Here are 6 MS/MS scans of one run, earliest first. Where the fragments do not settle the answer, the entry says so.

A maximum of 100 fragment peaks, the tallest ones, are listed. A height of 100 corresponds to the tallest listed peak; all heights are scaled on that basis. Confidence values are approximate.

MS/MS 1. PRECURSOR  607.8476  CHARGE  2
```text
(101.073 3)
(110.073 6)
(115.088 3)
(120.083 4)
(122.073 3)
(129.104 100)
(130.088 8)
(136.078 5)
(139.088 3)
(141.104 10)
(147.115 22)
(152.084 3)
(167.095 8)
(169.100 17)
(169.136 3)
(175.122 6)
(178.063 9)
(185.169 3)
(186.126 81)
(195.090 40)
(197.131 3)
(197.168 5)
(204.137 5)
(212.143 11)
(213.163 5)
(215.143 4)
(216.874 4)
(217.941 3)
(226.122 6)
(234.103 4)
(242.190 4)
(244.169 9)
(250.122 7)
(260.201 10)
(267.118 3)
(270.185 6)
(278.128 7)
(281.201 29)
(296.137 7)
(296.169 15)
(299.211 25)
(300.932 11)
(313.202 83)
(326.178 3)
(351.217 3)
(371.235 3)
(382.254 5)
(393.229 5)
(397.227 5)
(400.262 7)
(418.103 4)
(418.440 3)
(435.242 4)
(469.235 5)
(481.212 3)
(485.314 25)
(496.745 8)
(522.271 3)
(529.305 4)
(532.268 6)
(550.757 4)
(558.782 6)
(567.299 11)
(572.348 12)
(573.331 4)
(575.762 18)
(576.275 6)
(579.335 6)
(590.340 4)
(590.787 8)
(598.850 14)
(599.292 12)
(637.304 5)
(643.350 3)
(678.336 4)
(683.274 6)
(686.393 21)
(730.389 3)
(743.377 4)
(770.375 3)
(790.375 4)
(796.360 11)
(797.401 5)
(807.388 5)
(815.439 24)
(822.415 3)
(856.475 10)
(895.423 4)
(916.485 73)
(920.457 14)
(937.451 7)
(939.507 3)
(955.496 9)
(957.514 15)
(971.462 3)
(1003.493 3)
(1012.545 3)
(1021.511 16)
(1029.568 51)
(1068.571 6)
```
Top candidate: GKLTENSPQLK
Probability: 99%
Could also be: nothing close
Theoretical neutral mass: 1213.6667 Da
Error: +11.5 ppm
Share of listed intensity explained: 49%
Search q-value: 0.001
Organism: Carnobacterium maltaromaticum
Termini: one end was not made by the enzyme
Fragment annotation:
- 147.115: y1
- 260.201: y2
- 485.314: y4
- 572.348: y5
- 686.393: y6
- 815.439: y7
- 916.485: y8
- 1029.568: y9
- 579.335: y10++
- 186.126: b2
- 299.211: b3
- 400.262: b4
- 529.305: b5
- 643.350: b6
- 730.389: b7
- 955.496: b9
- 129.104: y1-H2O
- 130.088: y1-NH3
- 242.190: y2-H2O
- 371.235: y3-NH3
- 1012.545: y9-NH3
- 169.100: b2-NH3
- 281.201: b3-H2O
- 382.254: b4-H2O
- 101.073: immonium Q

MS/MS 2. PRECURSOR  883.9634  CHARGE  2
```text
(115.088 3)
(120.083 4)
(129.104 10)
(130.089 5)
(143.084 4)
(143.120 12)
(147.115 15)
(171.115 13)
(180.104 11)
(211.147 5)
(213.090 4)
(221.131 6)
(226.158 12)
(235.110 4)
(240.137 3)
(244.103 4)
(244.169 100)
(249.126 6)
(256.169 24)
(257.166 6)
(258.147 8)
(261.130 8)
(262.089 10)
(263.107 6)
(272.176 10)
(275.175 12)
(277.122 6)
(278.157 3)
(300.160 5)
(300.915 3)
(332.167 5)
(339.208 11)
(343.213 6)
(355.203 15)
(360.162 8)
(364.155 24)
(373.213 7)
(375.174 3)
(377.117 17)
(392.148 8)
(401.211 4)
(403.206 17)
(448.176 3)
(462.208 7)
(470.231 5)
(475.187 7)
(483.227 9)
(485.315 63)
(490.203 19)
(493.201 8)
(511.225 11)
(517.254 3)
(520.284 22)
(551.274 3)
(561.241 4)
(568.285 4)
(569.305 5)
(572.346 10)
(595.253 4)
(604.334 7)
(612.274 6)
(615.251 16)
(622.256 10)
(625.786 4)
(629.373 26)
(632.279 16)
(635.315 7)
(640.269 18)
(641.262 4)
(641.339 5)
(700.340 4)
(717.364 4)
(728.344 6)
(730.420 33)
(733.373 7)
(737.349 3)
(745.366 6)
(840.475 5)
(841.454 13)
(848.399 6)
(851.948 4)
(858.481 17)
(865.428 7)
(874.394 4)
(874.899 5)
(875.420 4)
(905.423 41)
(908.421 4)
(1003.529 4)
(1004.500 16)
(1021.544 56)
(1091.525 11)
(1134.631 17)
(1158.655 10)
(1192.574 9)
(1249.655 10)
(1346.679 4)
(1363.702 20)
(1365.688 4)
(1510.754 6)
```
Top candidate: AAIM(ox)NDIYQTGSPLQK via the M+1 peak
Probability: 90%
Could also be: nothing close
Theoretical neutral mass: 1764.8716 Da
Share of listed intensity explained: 46%
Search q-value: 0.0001
Organism: Carnobacterium maltaromaticum
Fragment annotation:
- 147.115: y1
- 275.175: y2
- 485.315: y4
- 572.346: y5
- 629.373: y6
- 730.420: y7
- 858.481: y8
- 1021.544: y9
- 1134.631: y10
- 1249.655: y11
- 1363.702: y12
- 1510.754: y13
- 143.084: b2
- 256.169: b3
- 403.206: b4
- 517.254: b5
- 632.279: b6
- 745.366: b7
- 129.104: y1-H2O
- 130.089: y1-NH3
- 257.166: y2-H2O
- 258.147: y2-NH3
- 840.475: y8-H2O
- 841.454: y8-NH3
- 1003.529: y9-H2O
- 1346.679: y12-NH3
- 339.208: b4-CH4SO
- 615.251: b6-NH3
- 728.344: b7-NH3
- 115.088: a2
- 332.167: AIM(ox) internal
- 355.203: GSPL internal
- 375.174: IM(ox)N internal
- 377.117: M(ox)ND internal
- 490.203: IM(ox)ND internal

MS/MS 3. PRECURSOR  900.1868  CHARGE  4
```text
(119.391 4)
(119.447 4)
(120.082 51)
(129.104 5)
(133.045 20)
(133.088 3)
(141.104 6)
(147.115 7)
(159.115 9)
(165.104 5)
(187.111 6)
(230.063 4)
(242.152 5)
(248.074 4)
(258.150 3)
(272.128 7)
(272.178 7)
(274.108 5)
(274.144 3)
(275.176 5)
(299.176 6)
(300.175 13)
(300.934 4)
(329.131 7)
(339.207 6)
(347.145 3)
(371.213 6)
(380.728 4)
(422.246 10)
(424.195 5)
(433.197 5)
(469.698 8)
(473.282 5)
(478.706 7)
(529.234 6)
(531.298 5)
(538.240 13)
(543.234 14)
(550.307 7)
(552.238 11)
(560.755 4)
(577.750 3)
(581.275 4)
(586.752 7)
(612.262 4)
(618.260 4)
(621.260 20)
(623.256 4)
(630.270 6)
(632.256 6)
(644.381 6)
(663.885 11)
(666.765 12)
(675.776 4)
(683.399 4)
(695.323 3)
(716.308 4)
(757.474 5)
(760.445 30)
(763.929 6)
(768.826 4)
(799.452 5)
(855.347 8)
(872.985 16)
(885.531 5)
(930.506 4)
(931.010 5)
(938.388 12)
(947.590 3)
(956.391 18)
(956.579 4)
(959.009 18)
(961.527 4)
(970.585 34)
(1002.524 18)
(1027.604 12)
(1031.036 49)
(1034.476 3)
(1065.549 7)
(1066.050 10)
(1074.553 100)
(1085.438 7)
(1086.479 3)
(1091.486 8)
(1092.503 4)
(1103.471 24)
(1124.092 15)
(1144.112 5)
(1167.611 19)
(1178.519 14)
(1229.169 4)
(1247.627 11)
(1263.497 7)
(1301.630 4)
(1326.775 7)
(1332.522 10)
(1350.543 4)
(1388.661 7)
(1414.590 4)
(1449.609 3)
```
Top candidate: DGTVAHGGC(cam)TFC(cam)SVSGSGDFAGDRIDPLPIQFQK via the M+1 peak
Probability: 99%
Could also be: nothing close
Theoretical neutral mass: 3595.6460 Da
Share of listed intensity explained: 71%
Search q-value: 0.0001
Fragment annotation:
- 147.115: y1
- 275.176: y2
- 422.246: y3
- 550.307: y4
- 760.445: y6
- 380.728: y6++
- 970.585: y8
- 763.929: y13++
- 799.452: y14++
- 872.985: y15++
- 930.506: y16++
- 959.009: y17++
- 1002.524: y18++
- 1031.036: y19++
- 1074.553: y20++
- 1124.092: y21++
- 1167.611: y22++
- 1247.627: y23++
- 274.108: b3
- 581.275: b6
- 695.323: b8
- 855.347: b9
- 956.391: b10
- 478.706: b10++
- 1103.471: b11
- 552.238: b11++
- 1263.497: b12
- 632.256: b12++
- 1350.543: b13
- 675.776: b13++
- 1449.609: b14
- 768.826: b15++
- 129.104: y1-H2O
- 258.150: y2-NH3
- 1065.549: y20-H2O++
- 1066.050: y20-NH3++
- 938.388: b10-H2O
- 469.698: b10-H2O++
- 543.234: b11-H2O++
- 623.256: b12-H2O++
- 1332.522: b13-H2O
- 666.765: b13-H2O++
- 716.308: b14-H2O++
- 159.115: SV-CO internal
- 187.111: SV internal
- 230.063: C(cam)S-H2O internal
- 242.152: IQ internal
- 248.074: C(cam)S internal
- 274.144: SVS internal
- 329.131: C(cam)SV-H2O internal
- 339.207: PIQ internal
- 347.145: C(cam)SV internal
- 120.082: immonium F
- 133.045: immonium C(cam)
- 931.010: y16++ iso1

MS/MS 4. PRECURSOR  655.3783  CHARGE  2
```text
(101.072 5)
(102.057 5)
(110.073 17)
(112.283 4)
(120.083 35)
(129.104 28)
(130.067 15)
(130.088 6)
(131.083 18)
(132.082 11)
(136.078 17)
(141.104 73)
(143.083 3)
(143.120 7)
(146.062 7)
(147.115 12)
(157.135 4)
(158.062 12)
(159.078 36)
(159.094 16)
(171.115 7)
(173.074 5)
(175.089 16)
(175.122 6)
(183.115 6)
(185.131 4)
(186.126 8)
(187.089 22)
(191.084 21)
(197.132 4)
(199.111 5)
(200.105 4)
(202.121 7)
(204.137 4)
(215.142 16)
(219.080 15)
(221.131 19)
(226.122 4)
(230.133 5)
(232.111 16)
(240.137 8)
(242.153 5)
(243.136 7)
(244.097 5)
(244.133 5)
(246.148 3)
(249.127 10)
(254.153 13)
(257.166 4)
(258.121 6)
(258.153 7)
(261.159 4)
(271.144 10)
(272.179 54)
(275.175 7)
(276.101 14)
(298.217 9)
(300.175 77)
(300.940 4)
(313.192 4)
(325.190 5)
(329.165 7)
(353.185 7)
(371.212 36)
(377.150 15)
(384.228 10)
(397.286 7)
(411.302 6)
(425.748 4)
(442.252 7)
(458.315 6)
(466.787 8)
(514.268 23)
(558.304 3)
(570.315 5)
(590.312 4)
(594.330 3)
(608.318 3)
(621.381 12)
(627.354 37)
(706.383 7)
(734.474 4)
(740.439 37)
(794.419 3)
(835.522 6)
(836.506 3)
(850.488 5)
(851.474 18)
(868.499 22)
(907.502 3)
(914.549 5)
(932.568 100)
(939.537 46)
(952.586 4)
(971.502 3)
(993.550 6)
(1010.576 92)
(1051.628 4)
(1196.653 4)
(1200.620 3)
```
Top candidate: LWAAQLIN(-nh3)AAQK
Probability: 70%
Could also be: nothing close
Fragment annotation:
- 147.115: y1
- 275.175: y2
- 514.268: y5
- 627.354: y6
- 740.439: y7
- 868.499: y8
- 939.537: y9
- 1010.576: y10
- 1196.653: y11
- 300.175: b2
- 371.212: b3
- 442.252: b4
- 570.315: b5
- 129.104: y1-H2O
- 130.088: y1-NH3
- 257.166: y2-H2O
- 851.474: y8-NH3
- 993.550: y10-NH3
- 272.179: a2
- 271.144: AAQ internal
- 313.192: AQL internal
- 329.165: WAA internal
- 353.185: IN(-nh3)AA internal
- 384.228: AAQL internal
- 101.072: immonium Q
- 159.094: immonium W

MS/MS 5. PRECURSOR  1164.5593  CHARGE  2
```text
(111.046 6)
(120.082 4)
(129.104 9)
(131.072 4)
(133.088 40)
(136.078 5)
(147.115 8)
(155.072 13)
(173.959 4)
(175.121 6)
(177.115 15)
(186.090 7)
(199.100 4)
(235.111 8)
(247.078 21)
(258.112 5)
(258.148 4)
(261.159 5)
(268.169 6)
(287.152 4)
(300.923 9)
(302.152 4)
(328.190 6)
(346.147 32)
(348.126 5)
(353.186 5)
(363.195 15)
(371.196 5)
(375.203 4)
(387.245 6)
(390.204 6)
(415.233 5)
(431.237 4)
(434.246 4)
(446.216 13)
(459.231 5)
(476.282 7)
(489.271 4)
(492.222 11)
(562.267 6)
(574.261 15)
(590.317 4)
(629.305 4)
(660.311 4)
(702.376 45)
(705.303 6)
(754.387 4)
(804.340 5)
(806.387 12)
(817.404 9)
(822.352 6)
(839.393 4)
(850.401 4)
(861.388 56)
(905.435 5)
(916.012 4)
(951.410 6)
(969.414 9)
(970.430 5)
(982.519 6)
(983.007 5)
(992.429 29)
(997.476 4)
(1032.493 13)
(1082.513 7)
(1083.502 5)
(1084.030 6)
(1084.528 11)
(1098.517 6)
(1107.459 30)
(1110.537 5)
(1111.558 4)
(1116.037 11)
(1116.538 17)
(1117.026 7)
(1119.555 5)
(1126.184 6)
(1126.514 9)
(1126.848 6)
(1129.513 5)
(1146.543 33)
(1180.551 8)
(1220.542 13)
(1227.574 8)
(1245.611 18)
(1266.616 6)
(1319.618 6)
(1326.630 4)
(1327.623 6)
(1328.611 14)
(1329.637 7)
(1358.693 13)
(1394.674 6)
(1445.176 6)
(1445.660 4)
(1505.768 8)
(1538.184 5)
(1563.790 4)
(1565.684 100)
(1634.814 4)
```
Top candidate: LTAEM(ox)MEFLVNSQDPELSEK via the M+1 peak
Probability: 75%
Could also be: LTAEMM(ox)EFLVNSQDPELSEK via the M+1 peak (25%)
Localization is not certain.
Organism: Carnobacterium maltaromaticum
Fragment annotation (first sequence):
- 147.115: y1
- 363.195: y3
- 476.282: y4
- 702.376: y6
- 817.404: y7
- 1032.493: y9
- 1146.543: y10
- 1245.611: y11
- 1358.693: y12
- 1505.768: y13
- 1634.814: y14
- 562.267: b5
- 822.352: b7
- 969.414: b8
- 1082.513: b9
- 129.104: y1-H2O
- 258.148: y2-H2O
- 1129.513: y10-NH3
- 1098.517: y19-H2O++
- 268.169: b3-H2O
- 629.305: b6-CH4SO
- 804.340: b7-H2O
- 951.410: b8-H2O
- 348.126: AEM(ox) internal
- 390.204: EFL internal
- 120.082: immonium F

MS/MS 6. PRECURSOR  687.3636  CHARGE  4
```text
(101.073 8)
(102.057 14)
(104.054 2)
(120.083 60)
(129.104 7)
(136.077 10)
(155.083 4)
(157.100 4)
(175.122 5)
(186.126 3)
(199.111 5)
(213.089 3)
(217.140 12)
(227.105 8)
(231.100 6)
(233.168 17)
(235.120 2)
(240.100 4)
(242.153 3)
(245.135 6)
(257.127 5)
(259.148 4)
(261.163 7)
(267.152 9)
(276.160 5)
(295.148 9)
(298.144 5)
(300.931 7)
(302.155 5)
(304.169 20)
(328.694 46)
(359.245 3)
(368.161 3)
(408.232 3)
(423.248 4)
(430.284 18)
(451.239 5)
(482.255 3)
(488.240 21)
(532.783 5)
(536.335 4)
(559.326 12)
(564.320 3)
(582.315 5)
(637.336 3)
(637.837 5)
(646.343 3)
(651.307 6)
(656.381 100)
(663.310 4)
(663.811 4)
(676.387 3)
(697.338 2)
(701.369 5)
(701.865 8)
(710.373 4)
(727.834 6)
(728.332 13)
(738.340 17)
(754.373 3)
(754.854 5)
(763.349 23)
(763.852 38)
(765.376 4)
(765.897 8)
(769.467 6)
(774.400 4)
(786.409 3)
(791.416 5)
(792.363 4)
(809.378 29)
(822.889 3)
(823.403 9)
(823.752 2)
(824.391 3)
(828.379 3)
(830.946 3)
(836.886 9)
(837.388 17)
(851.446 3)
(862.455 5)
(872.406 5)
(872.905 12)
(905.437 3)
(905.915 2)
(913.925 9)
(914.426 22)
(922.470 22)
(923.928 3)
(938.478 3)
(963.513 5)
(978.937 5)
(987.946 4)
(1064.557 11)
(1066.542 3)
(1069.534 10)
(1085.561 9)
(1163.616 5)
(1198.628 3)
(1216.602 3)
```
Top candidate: FLQPHEVAYLQQQVTTADEMLRK via the M+1 peak
Probability: 98%
Could also be: nothing close
Theoretical neutral mass: 2744.3956 Da
Share of listed intensity explained: 28%
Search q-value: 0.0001
Organism: Carnobacterium maltaromaticum
Fragment annotation:
- 676.387: y5
- 791.416: y6
- 862.455: y7
- 963.513: y8
- 482.255: y8++
- 1064.557: y9
- 532.783: y9++
- 1163.616: y10
- 582.315: y10++
- 646.343: y11++
- 710.373: y12++
- 774.400: y13++
- 830.946: y14++
- 786.409: y20+++
- 261.163: b2
- 851.446: b7
- 922.470: b8
- 1085.561: b9
- 1198.628: b10
- 129.104: y1-H2O
- 637.336: y11-H2O++
- 637.837: y11-NH3++
- 701.369: y12-H2O++
- 701.865: y12-NH3++
- 765.897: y13-NH3++
- 233.168: a2
- 697.338: PHEVAY internal
- 101.073: immonium Q
- 102.057: immonium E
- 104.054: immonium M
- 120.083: immonium F
- 136.077: immonium Y

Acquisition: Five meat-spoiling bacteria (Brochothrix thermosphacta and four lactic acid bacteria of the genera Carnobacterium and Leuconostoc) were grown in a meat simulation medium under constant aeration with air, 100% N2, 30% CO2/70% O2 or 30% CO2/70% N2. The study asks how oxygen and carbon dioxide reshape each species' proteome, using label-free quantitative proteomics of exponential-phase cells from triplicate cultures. Sample details: material: bacterial cells; medium: meat simulation medium; time: exponential growth phase. For digestion, trypsin was used. Instrument used: Q Exactive HF-X. Fragmentation used: HCD.